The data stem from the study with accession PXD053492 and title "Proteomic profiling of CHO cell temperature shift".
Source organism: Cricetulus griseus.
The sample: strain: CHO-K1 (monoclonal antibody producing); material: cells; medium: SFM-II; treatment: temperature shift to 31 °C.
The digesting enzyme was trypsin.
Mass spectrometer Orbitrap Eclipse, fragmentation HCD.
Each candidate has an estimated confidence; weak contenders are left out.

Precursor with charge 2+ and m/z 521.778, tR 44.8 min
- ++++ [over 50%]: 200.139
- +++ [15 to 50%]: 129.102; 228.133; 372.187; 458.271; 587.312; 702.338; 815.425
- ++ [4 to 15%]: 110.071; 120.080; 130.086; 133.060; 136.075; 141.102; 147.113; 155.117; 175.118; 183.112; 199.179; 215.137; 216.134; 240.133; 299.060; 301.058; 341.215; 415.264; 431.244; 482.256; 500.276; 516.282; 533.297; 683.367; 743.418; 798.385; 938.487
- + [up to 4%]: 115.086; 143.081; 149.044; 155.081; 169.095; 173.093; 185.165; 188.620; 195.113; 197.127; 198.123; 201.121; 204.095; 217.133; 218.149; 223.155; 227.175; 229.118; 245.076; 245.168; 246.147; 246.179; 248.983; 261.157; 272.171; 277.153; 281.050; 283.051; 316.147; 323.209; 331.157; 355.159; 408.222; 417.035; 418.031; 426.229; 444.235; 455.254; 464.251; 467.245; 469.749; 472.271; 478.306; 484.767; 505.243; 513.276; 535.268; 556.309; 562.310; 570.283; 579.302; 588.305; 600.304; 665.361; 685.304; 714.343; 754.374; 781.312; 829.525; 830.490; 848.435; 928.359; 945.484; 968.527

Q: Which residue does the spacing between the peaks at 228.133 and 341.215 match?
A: The residue mass of leucine or isoleucine (L/I) is 113.084, which matches the gap of 113.082.

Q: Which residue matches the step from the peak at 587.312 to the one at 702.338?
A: The residue matching the gap of 115.026 is aspartate (D), residue mass 115.027.

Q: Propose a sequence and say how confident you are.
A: {"NILDSKPAAN": 0.99}

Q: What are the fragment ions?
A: y1 133.060, y2 204.095, y4 372.187, y5 500.276, y6 587.312, y7 702.338, y8 815.425, b2 228.133, b3 341.215, y4-NH3 355.159, y6-NH3 570.283, y7-NH3 685.304, y8-NH3 798.385, b3-H2O 323.209, a2 200.139, int AA-CO 115.086, int PA-CO 141.102, int AA 143.081, int PA 169.095, int SK-H2O 198.123, int IL-CO 199.179, int LD-CO 201.121, int SK 216.134, int IL 227.175, int LD 229.118, int PAA 240.133, int LDS 316.147, int DSK 331.157

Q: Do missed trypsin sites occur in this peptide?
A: No.

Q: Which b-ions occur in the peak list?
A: b2 and b3.